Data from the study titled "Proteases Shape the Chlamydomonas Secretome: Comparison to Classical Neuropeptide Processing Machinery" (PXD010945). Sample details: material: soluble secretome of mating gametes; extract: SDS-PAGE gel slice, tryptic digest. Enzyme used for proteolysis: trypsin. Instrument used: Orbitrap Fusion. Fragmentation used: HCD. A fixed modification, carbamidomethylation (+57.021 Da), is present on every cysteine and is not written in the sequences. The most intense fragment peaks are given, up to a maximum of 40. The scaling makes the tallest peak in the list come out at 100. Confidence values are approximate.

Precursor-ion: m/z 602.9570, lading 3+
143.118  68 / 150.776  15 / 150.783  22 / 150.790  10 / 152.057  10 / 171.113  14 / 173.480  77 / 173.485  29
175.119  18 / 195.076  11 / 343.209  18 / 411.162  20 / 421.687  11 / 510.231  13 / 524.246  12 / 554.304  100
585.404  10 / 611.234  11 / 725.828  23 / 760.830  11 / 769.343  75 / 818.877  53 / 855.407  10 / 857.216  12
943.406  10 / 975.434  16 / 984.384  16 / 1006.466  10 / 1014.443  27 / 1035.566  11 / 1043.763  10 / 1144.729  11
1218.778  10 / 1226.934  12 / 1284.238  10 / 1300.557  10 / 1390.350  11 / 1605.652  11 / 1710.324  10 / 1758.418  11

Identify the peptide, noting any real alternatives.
{"GLVSGEHIACNDPNPAR": "99%"}

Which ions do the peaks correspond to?
ion	m/z
y(1)	175.119
y(3)	343.209
y(5)	554.304
y(8)	943.406
y(9)	1014.443
y(13)^2	725.828
y(14)^2	769.343
y(15)^2	818.877
b(2)	171.113
y(14)-NH3^2	760.830
a(2)	143.118
SGEH internal	411.162